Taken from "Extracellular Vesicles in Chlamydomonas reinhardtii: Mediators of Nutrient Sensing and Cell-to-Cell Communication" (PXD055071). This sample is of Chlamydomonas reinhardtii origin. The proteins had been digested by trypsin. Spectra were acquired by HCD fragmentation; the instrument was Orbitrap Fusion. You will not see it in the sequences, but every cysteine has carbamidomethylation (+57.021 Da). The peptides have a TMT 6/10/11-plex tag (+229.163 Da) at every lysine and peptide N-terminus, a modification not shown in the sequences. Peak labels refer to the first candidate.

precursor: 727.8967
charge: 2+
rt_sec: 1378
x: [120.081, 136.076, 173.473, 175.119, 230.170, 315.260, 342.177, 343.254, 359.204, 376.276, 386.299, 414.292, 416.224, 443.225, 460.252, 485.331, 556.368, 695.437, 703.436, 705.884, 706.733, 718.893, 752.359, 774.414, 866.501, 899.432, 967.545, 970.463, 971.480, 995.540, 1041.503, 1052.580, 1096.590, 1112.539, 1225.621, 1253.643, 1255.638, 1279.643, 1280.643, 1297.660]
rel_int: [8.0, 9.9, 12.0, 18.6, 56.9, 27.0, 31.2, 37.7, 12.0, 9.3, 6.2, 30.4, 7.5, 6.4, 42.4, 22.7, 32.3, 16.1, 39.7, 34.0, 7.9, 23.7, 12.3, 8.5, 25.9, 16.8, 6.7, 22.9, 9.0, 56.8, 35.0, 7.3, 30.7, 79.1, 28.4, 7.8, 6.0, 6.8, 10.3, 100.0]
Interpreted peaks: 175.12 -> y1 +R | 359.20 -> y3 +PS | 460.25 -> y4 +T | 752.36 -> y6 +YE | 899.43 -> y7 +F | 970.46 -> y8 +A | 1041.50 -> y9 +A | 1112.54 -> y10 +A | 343.25 -> b1 +L | 414.29 -> b2 +A | 485.33 -> b3 +A | 556.37 -> b4 +A | 703.44 -> b5 +F | 866.50 -> b6 +Y | 995.54 -> b7 +E | 1096.59 -> b8 +T | 342.18 -> y3-17 | 443.23 -> y4-17 | 315.26 -> a1 | 386.30 -> a2 | 967.55 -> a7 | 718.89 -> precursor-18^2 | 120.08 -> Imm-F | 136.08 -> Imm-Y | 230.17 -> whole tag
Likeliest peptide: LAAAFYETPSR
Confidence: 99%
Runners-up: none found
Share of listed intensity explained: 72%
Bond coverage: 9 of 10
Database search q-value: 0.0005
Protein match: Mur ligase central domain-containing protein (CHLRE_12g519900v5, A0A2K3D404)
Species: Chlamydomonas reinhardtii
Precursor neutral mass: 1453.779 Da